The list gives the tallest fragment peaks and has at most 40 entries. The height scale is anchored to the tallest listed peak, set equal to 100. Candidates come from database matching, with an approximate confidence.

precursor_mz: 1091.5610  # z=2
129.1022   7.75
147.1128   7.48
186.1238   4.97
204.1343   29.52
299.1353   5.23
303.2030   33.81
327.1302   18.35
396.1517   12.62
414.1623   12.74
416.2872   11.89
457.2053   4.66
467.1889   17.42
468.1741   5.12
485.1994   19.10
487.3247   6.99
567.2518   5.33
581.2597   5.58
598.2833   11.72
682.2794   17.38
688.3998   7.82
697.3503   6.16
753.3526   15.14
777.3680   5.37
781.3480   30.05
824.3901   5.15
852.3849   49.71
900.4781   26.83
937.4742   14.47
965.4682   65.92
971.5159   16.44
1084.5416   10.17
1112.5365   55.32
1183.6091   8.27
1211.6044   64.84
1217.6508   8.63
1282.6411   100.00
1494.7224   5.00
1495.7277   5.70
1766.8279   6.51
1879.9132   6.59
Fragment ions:
m/z 147.1128: y1 +K
m/z 204.1343: y2 +G
m/z 303.2030: y3 +V
m/z 416.2872: y4 +I
m/z 487.3247: y5 +A
m/z 688.3998: y7 +NS
m/z 900.4781: y9 +PD
m/z 971.5159: y10 +A
m/z 1217.6508: y12 +FV
m/z 567.2518: b5
m/z 682.2794: b6 +D
m/z 781.3480: b7 +V
m/z 852.3849: b8 +A
m/z 965.4682: b9 +I
m/z 1112.5365: b10 +F
m/z 1211.6044: b11 +V
m/z 1282.6411: b12 +A
m/z 1494.7224: b14 +PD
m/z 1766.8279: b17 +NSA
m/z 1879.9132: b18 +I
m/z 129.1022: y1-H2O
m/z 186.1238: y2-H2O
m/z 753.3526: a7
m/z 824.3901: a8
m/z 937.4742: a9
m/z 1084.5416: a10
m/z 1183.6091: a11
m/z 327.1302: int. PDN
m/z 414.1623: int. PDNS
m/z 485.1994: int. PDNSA
m/z 598.2833: int. PDNSAI
m/z 1495.7277: b14 isotope
Matches:
1. AAETH(cam)DVAIFVAPDNSAIVGK [likely, 70%]

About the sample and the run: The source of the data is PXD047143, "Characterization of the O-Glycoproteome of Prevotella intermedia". This one is from Prevotella intermedia ATCC 25611 = DSM 20706. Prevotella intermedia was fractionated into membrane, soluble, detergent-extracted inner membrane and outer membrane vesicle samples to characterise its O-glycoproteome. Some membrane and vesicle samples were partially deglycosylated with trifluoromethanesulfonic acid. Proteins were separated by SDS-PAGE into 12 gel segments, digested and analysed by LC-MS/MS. Sample conditions: strain: ATCC 25611. For digestion, trypsin was used. The mass spectrometer was Orbitrap Fusion Lumos.